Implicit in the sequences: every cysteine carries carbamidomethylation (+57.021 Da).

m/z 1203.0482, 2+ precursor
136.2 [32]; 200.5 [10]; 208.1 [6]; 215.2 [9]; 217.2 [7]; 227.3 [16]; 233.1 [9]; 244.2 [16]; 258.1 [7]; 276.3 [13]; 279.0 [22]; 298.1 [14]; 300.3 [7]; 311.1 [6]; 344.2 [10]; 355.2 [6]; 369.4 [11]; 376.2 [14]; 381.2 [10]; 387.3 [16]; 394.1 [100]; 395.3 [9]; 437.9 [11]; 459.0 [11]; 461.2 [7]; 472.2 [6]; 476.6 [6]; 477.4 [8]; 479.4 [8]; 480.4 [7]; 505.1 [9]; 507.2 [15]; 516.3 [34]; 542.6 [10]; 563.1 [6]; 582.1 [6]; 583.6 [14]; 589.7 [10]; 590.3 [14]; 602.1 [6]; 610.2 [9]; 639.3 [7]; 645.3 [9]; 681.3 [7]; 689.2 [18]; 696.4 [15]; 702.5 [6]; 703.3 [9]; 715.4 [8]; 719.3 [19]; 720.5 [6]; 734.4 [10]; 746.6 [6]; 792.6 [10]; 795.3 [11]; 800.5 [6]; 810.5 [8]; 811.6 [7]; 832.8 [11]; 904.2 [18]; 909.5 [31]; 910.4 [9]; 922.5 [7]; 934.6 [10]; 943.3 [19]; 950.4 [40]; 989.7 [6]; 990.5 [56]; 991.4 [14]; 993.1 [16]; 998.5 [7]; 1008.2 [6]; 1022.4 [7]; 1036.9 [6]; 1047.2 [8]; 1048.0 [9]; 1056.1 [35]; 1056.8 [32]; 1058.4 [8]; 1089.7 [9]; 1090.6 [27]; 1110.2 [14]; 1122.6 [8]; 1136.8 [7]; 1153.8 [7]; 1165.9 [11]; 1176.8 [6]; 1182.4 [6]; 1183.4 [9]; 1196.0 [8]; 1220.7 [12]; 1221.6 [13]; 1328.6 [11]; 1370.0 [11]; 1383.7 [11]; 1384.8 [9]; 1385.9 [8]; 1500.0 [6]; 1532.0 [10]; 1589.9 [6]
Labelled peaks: 258.1 [y2-H2O], 276.3 [y2], 279.0 [b2], 376.2 [b3-H2O], 394.1 [b3], 395.3 [b3 13C], 507.2 [b4], 590.3 [y5], 715.4 [b6-H2O], 719.3 [y6], 720.5 [y6 13C], 792.6 [y14-H2O++], 950.4 [y17++], 990.5 [y9], 991.4 [y9 13C], 1022.4 [b9], 1089.7 [y10], 1383.7 [y12], 1384.8 [y12 13C]
Best candidate: YDDLPEAAFYMVGTIEDAQEK
Confidence: confident, 99%
Modified residues: none
Monoisotopic mass: 2404.0781 Da
Matched intensity: 30%
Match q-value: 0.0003
Organism: Methylorubrum extorquens
Neutral mass: 2404.082 Da

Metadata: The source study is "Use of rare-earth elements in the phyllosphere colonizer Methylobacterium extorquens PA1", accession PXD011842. The sample is from Methylorubrum extorquens PA1. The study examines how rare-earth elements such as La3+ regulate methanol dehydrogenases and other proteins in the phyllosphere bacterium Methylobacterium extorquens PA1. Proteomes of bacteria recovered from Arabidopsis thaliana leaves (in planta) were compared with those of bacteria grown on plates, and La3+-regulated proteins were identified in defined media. Experimental condition: strain: PA1; material: bacterial cells. The sample was digested using trypsin. Fragmentation by HCD; spectra measured on Orbitrap Fusion. Fragment masses are of low resolution, good to about 0.5 m/z.